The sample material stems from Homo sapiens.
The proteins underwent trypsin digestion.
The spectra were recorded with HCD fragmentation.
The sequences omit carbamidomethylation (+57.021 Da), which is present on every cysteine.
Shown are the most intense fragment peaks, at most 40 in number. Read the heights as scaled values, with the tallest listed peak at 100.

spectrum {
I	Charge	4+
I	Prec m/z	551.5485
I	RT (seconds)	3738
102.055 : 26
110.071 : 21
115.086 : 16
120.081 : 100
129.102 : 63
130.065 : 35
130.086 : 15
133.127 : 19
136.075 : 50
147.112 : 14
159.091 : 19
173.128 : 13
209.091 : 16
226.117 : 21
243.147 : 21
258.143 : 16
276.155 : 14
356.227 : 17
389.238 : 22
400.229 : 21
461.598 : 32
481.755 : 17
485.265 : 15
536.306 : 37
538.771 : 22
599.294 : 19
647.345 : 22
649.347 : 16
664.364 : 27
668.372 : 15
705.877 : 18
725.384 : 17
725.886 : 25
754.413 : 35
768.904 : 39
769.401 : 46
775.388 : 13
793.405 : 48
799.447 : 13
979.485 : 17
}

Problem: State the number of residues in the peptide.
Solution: It has 18 residues.

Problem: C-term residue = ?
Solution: K, lysine.

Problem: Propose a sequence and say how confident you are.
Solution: NKLEGKDKLTPWEQFLEK
Probability: 99%

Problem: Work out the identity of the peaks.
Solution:
- Imm-E, 102.055
- Imm-F, 120.081
- y1-18, 129.102
- y1-17, 130.086
- y1, 147.112
- Imm-W, 159.091
- b2-17, 226.117
- b2, 243.147
- y2-18, 258.143
- y2, 276.155
- b3, 356.227
- y3, 389.238
- b4, 485.265
- y4, 536.306
- y8^2, 538.771
- y5-17, 647.345
- y5, 664.364
- y6-18, 775.388
- y6, 793.405
- y7, 979.485

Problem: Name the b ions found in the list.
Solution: b2, b3 and b4.

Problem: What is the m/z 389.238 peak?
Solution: Identity of m/z 389.238: y3 - the last 3 residues (LEK), charge 1+.

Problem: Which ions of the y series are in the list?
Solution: y1, y2, y3, y4, y5, y6, y7 and y8.